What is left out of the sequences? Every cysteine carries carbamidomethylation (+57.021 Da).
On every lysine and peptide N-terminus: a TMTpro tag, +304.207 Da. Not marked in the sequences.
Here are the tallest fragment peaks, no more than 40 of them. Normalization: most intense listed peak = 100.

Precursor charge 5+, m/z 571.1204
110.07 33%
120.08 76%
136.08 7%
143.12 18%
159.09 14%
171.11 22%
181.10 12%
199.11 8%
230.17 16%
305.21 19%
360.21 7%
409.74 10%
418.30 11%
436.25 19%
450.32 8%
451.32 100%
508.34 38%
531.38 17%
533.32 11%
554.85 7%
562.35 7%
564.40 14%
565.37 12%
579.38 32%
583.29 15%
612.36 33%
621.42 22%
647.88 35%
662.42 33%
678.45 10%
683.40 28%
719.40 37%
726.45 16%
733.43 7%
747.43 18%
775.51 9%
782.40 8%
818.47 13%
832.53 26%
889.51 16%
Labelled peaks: 451.32: y1 | 564.40: y2 | 621.42: y3 | 719.40: y17 3+ | 436.25: b1 | 583.29: b2 | 782.40: b11 2+ | 733.43: b4-CH4SO | 110.07: immonium H | 159.09: immonium W | 305.21: whole tag
Proposed peptide: MM(ox)ITSQDVLHSWAVPTLGLK 85%
Modified residues: oxidation on M2
Elemental formula: C116[13C]14H213N27[15N]4O35S2
Bond coverage: 7 of 19
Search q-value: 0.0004
Source protein: Cytochrome c oxidase subunit 2 (MT-CO2, P00403)
Position in protein: 152-171
Taxon: Homo sapiens
Precursor neutral mass: 2850.566 Da
Another precursor seems to contribute: ILMLGLDAAGK, 3+, precursor 570.69. Ions: 508.34: y2 | 531.38: b2 | 579.38: y3 | 662.42: b3 | 775.51: b4 | 832.53: b5

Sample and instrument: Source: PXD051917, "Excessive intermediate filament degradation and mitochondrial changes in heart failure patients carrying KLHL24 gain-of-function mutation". Origin (species): Homo sapiens. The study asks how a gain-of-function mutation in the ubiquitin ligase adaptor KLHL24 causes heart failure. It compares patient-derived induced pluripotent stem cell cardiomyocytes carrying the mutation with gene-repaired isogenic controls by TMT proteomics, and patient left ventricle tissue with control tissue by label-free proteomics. For digestion, trypsin was used. Instrument = Orbitrap Exploris 480; fragmentation = HCD.